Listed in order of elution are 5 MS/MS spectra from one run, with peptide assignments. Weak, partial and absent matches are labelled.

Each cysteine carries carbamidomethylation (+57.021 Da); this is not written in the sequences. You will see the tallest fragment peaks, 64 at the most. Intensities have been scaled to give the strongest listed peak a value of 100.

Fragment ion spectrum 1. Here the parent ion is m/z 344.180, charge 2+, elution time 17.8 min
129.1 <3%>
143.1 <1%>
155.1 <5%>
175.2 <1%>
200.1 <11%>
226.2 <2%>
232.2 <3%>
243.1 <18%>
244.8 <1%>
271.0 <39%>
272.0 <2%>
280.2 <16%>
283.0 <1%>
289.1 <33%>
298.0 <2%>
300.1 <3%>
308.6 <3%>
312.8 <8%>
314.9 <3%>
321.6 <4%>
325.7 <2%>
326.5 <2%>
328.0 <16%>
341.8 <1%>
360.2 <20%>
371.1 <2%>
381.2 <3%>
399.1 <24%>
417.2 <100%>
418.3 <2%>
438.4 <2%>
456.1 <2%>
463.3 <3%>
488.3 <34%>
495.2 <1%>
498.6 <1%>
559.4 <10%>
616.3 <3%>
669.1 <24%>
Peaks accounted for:
y4 417.2
b4 or y3-H2O 271.0
y5 488.3
y3 289.1
b5 399.1
a4 243.1
y6++ 280.2
b3 200.1
y6 559.4
b2 129.1
b5-H2O 381.2
y4 M+1 418.3
Interpretation: GAAAQRGG
Confidence in the match: 0.65
Competing matches: n/a
Neutral mass: 686.345 Da

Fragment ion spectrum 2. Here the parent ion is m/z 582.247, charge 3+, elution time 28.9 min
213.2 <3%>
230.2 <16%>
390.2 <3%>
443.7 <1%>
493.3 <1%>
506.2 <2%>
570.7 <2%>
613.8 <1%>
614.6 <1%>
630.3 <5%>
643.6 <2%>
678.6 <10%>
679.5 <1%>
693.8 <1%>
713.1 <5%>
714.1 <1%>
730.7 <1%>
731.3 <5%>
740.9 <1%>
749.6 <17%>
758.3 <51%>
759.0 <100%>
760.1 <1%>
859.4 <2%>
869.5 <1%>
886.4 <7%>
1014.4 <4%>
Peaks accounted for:
b13++ or y13++ 758.3
b13-H2O++ or y13-NH3++ 749.6
y2 230.2
b12++ 678.6
b8 886.4
y6 731.3
b9 1014.4
y3 390.2
y7 859.4
Interpretation: DDKNGPCVKPDECPN
Confidence in the match: 0.90
Competing matches: n/a
Elemental formula: C69H109N21O28S2 | Explained intensity: 46% | Neutral mass: 1743.719 Da

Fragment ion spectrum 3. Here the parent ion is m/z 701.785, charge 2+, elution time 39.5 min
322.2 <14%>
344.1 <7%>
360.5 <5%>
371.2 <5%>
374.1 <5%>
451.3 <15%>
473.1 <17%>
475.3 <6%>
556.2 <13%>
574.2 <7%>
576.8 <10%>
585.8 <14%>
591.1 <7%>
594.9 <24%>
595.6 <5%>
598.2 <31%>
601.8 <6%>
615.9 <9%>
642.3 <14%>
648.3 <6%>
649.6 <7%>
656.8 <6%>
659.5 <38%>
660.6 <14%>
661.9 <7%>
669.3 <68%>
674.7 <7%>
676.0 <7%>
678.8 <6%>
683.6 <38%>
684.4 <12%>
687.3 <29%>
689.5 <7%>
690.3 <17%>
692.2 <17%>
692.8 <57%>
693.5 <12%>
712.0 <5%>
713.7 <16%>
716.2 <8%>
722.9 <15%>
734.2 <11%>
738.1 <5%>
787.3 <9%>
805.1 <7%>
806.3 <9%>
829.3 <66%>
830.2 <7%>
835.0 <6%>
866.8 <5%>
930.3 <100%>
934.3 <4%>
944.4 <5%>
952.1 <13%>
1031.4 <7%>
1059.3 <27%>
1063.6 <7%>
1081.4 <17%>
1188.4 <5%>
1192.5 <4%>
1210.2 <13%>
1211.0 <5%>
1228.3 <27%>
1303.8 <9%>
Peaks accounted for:
y7 930.3
y5 669.3
y6 829.3
precursor-H2O++ 692.8
y4 598.2
y8 1059.3
b10 1228.3
y9++ 594.9
b4 473.1
b9 1081.4
y3 451.3
y2 322.2
y9-H2O++ 585.8
b5-H2O 556.2
b6 734.2
b7-H2O 787.3
b6-H2O 716.2
y6 M+1 830.2
b5 574.2
b3 344.1
y9 1188.4
b8-H2O 934.3
Interpretation: VDEETCAM[Oxidation]EFR
Confidence in the match: 0.99
Competing matches: n/a
Elemental formula: C56H87N15O23S2 | Explained intensity: 56% | Neutral mass: 1401.555 Da

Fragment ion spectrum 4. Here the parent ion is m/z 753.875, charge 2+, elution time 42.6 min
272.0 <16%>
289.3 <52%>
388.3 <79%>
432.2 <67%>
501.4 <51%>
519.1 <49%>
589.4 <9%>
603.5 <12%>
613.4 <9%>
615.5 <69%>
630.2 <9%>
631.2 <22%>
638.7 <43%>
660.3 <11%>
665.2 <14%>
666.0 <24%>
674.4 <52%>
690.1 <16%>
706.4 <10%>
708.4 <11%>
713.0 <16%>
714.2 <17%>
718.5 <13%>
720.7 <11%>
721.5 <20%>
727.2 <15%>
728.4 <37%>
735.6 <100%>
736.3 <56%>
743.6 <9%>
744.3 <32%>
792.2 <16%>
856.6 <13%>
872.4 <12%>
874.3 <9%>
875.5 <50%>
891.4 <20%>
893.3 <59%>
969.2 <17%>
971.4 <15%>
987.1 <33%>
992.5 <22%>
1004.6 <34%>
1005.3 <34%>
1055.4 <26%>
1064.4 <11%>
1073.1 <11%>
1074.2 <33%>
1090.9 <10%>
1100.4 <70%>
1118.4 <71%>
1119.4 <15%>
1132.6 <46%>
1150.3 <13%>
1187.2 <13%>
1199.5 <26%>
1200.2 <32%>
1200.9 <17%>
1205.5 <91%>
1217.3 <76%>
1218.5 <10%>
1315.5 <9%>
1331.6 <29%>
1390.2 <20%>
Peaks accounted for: none
Interpretation: unassigned
Neutral mass: 1505.735 Da

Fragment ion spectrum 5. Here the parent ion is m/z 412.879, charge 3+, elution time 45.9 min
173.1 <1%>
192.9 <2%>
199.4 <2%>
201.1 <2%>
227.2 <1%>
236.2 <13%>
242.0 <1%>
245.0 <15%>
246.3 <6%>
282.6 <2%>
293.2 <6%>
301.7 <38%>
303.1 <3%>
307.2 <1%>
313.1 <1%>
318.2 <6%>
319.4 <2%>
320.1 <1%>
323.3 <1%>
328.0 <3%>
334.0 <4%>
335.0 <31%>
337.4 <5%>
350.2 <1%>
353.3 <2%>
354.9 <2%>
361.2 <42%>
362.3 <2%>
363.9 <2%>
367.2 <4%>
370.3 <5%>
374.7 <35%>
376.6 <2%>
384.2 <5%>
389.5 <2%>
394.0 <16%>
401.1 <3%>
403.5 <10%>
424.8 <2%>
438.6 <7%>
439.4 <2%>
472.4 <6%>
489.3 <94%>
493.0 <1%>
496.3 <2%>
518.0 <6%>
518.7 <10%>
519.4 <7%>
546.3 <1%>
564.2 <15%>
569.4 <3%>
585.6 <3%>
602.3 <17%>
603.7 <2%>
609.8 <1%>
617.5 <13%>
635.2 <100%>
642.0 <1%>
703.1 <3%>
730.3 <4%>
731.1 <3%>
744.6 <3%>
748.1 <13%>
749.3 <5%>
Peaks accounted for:
b6 635.2
y4 489.3
y3 361.2
y5++ 301.7
b7++ 374.7
y5 602.3
b5 564.2
y4++ 245.0
y9++ 518.7
y2 246.3
b6++ 318.2
y6++ 337.4
b7-H2O 730.3
y10++ 569.4
y7 744.6
b5++ 282.6
b2 201.1
y3 M+1 362.3
Interpretation: VTYEAALQDAR
Confidence in the match: 0.99
Competing matches: n/a
Elemental formula: C53H85N15O19 | Explained intensity: 66% | Neutral mass: 1235.615 Da

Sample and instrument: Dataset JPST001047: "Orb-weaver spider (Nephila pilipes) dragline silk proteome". Sample species: Nephila pilipes. Proteomic characterisation of dragline silk from the orb-weaver spider Nephila pilipes. Three silk samples were each analysed in three repeated injections; there are no experimental groups. Recorded for this sample: material: dragline silk. Digestion: trypsin. Data acquired on LTQ Orbitrap. The fragment scans are low resolution (about ±0.5 m/z).